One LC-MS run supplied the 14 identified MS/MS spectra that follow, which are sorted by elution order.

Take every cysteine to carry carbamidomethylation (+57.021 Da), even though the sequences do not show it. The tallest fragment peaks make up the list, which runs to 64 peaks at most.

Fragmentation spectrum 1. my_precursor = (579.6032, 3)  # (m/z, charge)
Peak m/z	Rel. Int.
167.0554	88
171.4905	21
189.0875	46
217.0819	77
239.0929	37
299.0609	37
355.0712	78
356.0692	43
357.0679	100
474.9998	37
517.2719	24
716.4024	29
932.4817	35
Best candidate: SETGAEETSEQDAVKR (confidence 90%)
Mods: none | Theoretical neutral mass: 1735.7861 Da | Cleavages seen: 4 of 15 | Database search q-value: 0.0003
Fragment ions: a_2 (189.0875), b_2 (217.0819), y_9^2 (517.2719), y_6 (716.4024), y_8 (932.4817)

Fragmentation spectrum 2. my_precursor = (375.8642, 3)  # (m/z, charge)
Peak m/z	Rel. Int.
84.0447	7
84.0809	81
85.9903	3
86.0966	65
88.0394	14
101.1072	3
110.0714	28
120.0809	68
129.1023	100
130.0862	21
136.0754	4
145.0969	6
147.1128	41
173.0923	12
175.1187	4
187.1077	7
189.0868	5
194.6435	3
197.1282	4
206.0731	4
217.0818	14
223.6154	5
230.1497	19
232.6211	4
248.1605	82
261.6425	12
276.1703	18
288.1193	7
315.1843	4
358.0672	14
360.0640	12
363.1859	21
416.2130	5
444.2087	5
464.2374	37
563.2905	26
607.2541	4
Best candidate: FKTADVTDTK (confidence 99%)
Mods: none | Theoretical neutral mass: 1124.5714 Da | Cleavages seen: 5 of 9 | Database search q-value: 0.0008
Fragment ions: immonium K-17 (84.0809), immonium D (88.0394), immonium K (101.1072), immonium F (120.0809), y_1-18 (129.1023), y_1-17 (130.0862), y_1 (147.1128), y_3-18^2 (173.0923), internal-TD-28 (189.0868), internal-TD (217.0818), y_4-18^2 (223.6154), y_2-18 (230.1497), y_4^2 (232.6211), y_2 (248.1605), b_2 (276.1703), internal-TAD (288.1193), y_3 (363.1859), internal-KTAD (416.2130), y_4 (464.2374), parent^2 (563.2905)

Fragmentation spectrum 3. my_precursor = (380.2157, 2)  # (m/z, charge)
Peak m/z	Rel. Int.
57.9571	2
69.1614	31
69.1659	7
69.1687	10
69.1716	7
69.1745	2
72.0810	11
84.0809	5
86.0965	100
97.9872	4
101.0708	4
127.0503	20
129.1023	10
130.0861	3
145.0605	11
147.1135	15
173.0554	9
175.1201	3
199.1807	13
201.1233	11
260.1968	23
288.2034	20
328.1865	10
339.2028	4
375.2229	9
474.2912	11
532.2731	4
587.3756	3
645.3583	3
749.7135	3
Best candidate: GDLVDIK (confidence 90%) or GDLVDLK (confidence 5%)
Mods: none | Theoretical neutral mass: 758.4174 Da | Cleavages seen: 5 of 6 | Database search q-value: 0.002
Fragment ions, taking the likeliest candidate: immonium V (72.0810), immonium K-17 (84.0809), immonium L/I (86.0965), y_1-18 (129.1023), y_1-17 (130.0861), a_2 (145.0605), y_1 (147.1135), b_2 (173.0554), y_2 (260.1968), internal-DLV (328.1865), y_3 (375.2229), y_4 (474.2912), y_5 (587.3756)

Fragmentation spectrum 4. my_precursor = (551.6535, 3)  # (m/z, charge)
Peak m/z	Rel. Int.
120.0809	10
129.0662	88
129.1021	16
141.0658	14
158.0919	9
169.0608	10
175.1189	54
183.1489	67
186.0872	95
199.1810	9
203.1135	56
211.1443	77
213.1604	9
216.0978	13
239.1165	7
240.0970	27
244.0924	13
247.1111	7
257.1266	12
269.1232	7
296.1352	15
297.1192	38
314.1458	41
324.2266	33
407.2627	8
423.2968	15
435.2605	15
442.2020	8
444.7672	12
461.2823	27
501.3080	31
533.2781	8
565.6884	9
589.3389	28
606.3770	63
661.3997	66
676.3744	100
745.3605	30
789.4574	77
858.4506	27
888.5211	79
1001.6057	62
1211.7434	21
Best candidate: GAGQQPIIVLSQGTKR (confidence 99%)
Mods: none | Theoretical neutral mass: 1651.9370 Da | Cleavages seen: 11 of 15 | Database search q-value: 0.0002
Fragment ions: b_2 (129.0662), a_3 (158.0919), y_1 (175.1189), internal-PI-28 (183.1489), b_3 (186.0872), internal-PI (211.1443), internal-IV (213.1604), internal-SQ (216.0978), internal-QQ (257.1266), b_4-18 (296.1352), b_4-17 (297.1192), b_4 (314.1458), internal-PII (324.2266), internal-PIIV (423.2968), b_5 (442.2020), y_8^2 (444.7672), y_4 (461.2823), y_9^2 (501.3080), y_5 (589.3389), y_11^2 (606.3770), y_12-18^2 (661.3997), y_6 (676.3744), y_7 (789.4574), y_8 (888.5211), y_9 (1001.6057), y_11 (1211.7434)

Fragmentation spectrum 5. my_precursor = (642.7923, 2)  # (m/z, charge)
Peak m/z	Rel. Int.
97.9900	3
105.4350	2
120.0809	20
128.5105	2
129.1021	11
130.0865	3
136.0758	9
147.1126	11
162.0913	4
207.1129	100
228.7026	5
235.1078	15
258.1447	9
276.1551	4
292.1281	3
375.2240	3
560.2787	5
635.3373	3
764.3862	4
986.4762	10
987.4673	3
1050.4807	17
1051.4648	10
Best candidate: SFGNDEM(ox)LVEK (confidence 99%)
Mods: oxidation on M7 | Theoretical neutral mass: 1283.5704 Da | Cleavages seen: 7 of 10 | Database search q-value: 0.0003
Fragment ions: immonium F (120.0809), y_1-18 (129.1021), y_1-17 (130.0865), y_1 (147.1126), a_2 (207.1129), b_2 (235.1078), y_2-18 (258.1447), y_2 (276.1551), b_3 (292.1281), y_3 (375.2240), y_5 (635.3373), y_6 (764.3862), y_9-64 (986.4762), y_9 (1050.4807)

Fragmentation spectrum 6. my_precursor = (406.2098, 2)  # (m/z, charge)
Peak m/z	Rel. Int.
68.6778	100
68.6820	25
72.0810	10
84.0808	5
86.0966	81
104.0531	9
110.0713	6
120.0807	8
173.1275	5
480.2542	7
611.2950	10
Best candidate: LSMASFR (confidence 90%)
Mods: none | Theoretical neutral mass: 810.4058 Da | Cleavages seen: 2 of 6 | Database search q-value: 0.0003
Fragment ions: immonium L/I (86.0966), immonium M (104.0531), immonium F (120.0807), a_2 (173.1275), y_4 (480.2542), y_5 (611.2950)

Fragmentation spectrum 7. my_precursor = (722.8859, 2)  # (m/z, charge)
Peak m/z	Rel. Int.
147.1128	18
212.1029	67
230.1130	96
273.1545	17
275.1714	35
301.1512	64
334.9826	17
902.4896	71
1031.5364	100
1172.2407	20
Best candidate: ASAALESELNAIGAK (confidence 90%)
Mods: none | Theoretical neutral mass: 1443.7569 Da | Cleavages seen: 6 of 14 | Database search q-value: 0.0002
Fragment ions: y_1 (147.1128), b_3-18 (212.1029), b_3 (230.1130), a_4 (273.1545), y_3 (275.1714), b_4 (301.1512), y_9 (902.4896), y_10 (1031.5364)

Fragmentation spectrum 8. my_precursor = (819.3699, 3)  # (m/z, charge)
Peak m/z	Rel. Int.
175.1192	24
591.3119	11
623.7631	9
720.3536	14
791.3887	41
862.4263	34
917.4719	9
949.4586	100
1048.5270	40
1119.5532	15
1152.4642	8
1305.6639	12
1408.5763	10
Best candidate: IRDQSSCGSCWAVSAAETISDR (confidence 90%)
Mods: only the fixed ones | Theoretical neutral mass: 2455.0856 Da | Cleavages seen: 7 of 21 | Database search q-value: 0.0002
Fragment ions: y_1 (175.1192), y_5 (591.3119), y_6 (720.3536), y_7 (791.3887), y_8 (862.4263), y_9 (949.4586), y_10 (1048.5270), b_12 (1408.5763)

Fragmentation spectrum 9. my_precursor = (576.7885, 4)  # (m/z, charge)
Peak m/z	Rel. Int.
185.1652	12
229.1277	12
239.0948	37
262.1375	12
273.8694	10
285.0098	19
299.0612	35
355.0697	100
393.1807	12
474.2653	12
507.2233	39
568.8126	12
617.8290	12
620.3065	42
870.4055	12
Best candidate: ADKAYHIGPPLAAESYLNMDK (confidence 90%)
Mods: none | Theoretical neutral mass: 2303.1256 Da | Cleavages seen: 6 of 20 | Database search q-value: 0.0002
Fragment ions: y_2 (262.1375), y_3 (393.1807), y_4 (507.2233), b_12^2 (617.8290), y_5 (620.3065), y_7 (870.4055)

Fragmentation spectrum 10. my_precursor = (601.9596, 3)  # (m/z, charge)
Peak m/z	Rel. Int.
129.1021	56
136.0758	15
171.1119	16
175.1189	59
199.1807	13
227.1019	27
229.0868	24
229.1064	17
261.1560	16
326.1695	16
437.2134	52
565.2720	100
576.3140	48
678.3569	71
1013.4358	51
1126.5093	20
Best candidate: FPHISDSDGGLIQFDR (confidence 90%)
Mods: none | Theoretical neutral mass: 1802.8588 Da | Cleavages seen: 5 of 15 | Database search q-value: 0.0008
Fragment ions: internal-GL (171.1119), y_1 (175.1189), y_3 (437.2134), y_4 (565.2720), y_5 (678.3569), b_10 (1013.4358), b_11 (1126.5093)

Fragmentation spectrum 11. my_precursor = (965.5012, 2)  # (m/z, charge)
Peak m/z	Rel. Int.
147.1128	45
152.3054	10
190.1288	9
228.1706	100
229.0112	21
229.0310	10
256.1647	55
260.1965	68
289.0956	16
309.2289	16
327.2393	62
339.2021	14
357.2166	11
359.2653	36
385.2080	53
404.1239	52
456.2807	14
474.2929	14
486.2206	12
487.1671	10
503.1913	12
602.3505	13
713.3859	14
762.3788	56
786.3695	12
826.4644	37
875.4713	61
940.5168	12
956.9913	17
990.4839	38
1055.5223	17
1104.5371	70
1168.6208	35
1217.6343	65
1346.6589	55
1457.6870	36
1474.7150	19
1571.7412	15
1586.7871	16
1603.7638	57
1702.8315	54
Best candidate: VKVEQELNDICQDVLK (confidence 99%)
Mods: only the fixed ones | Theoretical neutral mass: 1928.9877 Da | Cleavages seen: 14 of 15 | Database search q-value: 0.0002
Fragment ions: y_1 (147.1128), b_2 (228.1706), y_2 (260.1965), internal-CQ (289.0956), b_3-18 (309.2289), b_3 (327.2393), y_3 (359.2653), internal-CQD (404.1239), b_4 (456.2807), y_4 (474.2929), internal-VEQE (486.2206), internal-NDIC (503.1913), y_5 (602.3505), b_6 (713.3859), y_6 (762.3788), b_13^2 (786.3695), b_7 (826.4644), y_7 (875.4713), b_8 (940.5168), parent-17^2 (956.9913), y_8 (990.4839), b_9 (1055.5223), y_9 (1104.5371), b_10 (1168.6208), y_10 (1217.6343), y_11 (1346.6589), y_12-17 (1457.6870), y_12 (1474.7150), b_13 (1571.7412), y_13 (1603.7638), y_14 (1702.8315)

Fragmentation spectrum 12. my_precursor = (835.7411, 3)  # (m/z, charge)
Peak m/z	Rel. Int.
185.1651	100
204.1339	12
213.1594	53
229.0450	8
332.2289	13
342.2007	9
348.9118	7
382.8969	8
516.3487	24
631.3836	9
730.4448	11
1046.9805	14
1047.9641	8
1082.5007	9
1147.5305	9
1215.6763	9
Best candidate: VLEAGGLDCDMENANSVVDALKGK (confidence 90%)
Mods: only the fixed ones | Theoretical neutral mass: 2504.1887 Da | Cleavages seen: 8 of 23 | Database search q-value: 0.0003
Fragment ions: a_2 (185.1651), y_2 (204.1339), b_2 (213.1594), y_3 (332.2289), b_3 (342.2007), y_5 (516.3487), y_7 (730.4448), y_20^2 (1046.9805), y_21^2 (1082.5007), y_12 (1215.6763)

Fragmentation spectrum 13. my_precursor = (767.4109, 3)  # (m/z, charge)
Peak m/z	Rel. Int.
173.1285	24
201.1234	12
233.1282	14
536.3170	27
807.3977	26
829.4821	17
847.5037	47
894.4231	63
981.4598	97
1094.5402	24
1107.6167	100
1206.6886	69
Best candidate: SLVVHPTLPYVISSSDDMLVK (confidence 90%)
Mods: none | Theoretical neutral mass: 2299.2134 Da | Cleavages seen: 8 of 20 | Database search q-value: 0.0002
Fragment ions: a_2 (173.1285), b_2 (201.1234), b_5 (536.3170), y_7 (807.3977), b_8 (847.5037), y_8 (894.4231), y_9 (981.4598), y_10 (1094.5402), b_10 (1107.6167), b_11 (1206.6886)

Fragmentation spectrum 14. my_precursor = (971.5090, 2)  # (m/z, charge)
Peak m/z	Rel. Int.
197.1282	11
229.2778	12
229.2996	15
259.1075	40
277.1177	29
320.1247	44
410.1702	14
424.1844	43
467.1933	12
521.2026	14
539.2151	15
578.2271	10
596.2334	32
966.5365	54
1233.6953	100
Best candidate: (ac)-SFFDGIPVAPPIEVFHK (confidence 90%)
Mods: acetylation on the N-terminus | Theoretical neutral mass: 1941.0036 Da | Cleavages seen: 6 of 16 | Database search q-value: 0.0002
Fragment ions: internal-PV (197.1282), b_2-18 (259.1075), b_2 (277.1177), internal-FDG (320.1247), internal-FFD (410.1702), b_3 (424.1844), internal-FFDG (467.1933), b_4-18 (521.2026), b_4 (539.2151), b_5-18 (578.2271), b_5 (596.2334), y_8 (966.5365), y_11 (1233.6953)

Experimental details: The sample derives from Caenorhabditis elegans. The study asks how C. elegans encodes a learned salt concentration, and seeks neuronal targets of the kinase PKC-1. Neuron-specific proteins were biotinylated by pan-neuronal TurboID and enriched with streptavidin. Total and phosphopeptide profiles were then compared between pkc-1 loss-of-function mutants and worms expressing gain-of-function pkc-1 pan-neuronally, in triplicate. Sample conditions: material: whole animals, neuronal proteins labelled by TurboID; genotype: pkc-1(nj3) loss of function; pan-neuronal TurboID; time: young adult; extract: streptavidin-enriched proteins, total peptides. The proteins underwent trypsin digestion. MS/MS on Q Exactive HF, fragmentation by HCD.